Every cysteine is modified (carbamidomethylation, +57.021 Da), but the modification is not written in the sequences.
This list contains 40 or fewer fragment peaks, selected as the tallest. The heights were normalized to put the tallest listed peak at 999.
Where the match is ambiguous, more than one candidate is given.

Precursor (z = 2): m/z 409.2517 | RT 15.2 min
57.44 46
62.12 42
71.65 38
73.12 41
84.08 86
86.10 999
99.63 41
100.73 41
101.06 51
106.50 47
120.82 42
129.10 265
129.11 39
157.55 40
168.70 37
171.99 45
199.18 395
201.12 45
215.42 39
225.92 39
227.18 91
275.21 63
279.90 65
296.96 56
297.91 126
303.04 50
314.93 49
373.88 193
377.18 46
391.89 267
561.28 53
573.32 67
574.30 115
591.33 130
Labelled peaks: y2 +KK at 275.21, y5 +QGM at 591.33, b2 +II at 227.18, y1-H2O at 129.10, y5-NH3 at 574.30, a2 at 199.18, imm. K-NH3 at 84.08, imm. L/I at 86.10
Proposed peptide: IIQGMKK - 0.75
Measured neutral mass: 816.489 Da

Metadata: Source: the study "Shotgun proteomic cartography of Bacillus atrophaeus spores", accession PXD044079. Biological source: Bacillus atrophaeus ATCC 9372. Cleavage enzyme: trypsin. MS instrument: Q Exactive HF.